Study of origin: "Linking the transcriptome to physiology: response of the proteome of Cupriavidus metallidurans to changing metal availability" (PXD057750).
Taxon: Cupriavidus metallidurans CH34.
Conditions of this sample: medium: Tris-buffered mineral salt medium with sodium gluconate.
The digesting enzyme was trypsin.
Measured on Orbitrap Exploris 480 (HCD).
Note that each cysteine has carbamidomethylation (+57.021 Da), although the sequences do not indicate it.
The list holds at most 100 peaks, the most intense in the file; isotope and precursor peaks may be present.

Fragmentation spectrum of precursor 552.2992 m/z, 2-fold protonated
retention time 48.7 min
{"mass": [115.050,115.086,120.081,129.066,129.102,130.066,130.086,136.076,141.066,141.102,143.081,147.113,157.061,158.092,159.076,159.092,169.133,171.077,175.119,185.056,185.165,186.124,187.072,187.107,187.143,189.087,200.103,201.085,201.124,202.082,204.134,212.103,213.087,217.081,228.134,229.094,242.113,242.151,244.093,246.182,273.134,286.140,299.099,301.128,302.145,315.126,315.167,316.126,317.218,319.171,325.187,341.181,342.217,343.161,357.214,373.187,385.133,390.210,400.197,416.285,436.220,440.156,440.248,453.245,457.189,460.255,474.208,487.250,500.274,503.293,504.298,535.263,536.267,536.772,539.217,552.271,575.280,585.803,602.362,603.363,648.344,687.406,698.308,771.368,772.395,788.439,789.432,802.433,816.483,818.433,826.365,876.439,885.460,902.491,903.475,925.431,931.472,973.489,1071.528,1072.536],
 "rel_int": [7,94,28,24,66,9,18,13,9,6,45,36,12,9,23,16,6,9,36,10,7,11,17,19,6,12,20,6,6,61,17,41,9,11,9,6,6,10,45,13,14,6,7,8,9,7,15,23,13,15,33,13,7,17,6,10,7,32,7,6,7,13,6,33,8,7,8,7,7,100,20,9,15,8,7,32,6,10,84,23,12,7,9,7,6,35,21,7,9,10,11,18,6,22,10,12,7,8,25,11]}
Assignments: 129.10 is y1-18; 147.11 is y1; 159.08 is a2; 187.11 is y2-17; 130.09 is y1-17; 204.13 is y2; 187.07 is b2; 317.22 is y3; 186.12 is y2-18; 816.48 is y8; 416.29 is y4
Ranked matches: {"DATGETIVIGK": "90%"}
Elemental formula: C47H82N12O18
Precursor error: -2.9 ppm
Bond coverage: 6 of 10
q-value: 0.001
Source protein: Transcriptional regulator, IclR family (Rmet_4394, Q1LF17)
Taxon: Cupriavidus metallidurans
Residues whose order the peaks leave open: D1-A2, G4-I7